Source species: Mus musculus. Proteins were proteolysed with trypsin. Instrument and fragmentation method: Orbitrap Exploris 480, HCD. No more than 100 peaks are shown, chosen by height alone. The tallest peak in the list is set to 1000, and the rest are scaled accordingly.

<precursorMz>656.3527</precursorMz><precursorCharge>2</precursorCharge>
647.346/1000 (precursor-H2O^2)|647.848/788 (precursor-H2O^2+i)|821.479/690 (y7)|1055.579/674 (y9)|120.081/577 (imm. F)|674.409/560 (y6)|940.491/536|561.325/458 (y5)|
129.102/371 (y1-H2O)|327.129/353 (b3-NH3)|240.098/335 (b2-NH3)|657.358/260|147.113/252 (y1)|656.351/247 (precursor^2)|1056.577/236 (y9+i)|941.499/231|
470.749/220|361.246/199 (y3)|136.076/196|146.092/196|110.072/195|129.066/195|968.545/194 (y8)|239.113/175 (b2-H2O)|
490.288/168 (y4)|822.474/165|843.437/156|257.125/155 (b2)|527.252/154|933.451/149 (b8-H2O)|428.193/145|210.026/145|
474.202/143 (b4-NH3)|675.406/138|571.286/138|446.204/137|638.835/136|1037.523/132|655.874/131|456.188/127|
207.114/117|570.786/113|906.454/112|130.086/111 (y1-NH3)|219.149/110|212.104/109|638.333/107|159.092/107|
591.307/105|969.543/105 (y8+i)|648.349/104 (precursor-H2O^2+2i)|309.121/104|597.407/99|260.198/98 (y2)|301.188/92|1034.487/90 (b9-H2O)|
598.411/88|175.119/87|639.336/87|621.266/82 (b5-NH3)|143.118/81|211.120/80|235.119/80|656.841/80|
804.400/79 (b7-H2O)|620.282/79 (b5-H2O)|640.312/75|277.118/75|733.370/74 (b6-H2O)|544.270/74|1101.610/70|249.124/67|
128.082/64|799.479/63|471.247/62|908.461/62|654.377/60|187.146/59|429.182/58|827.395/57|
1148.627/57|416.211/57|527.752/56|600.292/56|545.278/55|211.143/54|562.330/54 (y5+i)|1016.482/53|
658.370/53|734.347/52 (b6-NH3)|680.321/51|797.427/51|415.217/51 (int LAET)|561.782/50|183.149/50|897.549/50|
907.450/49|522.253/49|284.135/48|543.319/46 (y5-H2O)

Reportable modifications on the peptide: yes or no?
No, none to report.

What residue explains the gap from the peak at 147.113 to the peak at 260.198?
Gap of 113.085 observed, consistent with residue mass 113.084 for leucine or isoleucine (L/I).

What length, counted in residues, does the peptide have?
11 residues.

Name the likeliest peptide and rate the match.
QQSFFLAETLK
Certainty: confident, 99%
Lower-ranked matches: n/a
Further peaks fit a co-eluting peptide: VFKPLVDTQPWLQDGPK (3+), giving y3 301.188, y5 544.270, y6 657.358, y7 843.437, y8 940.491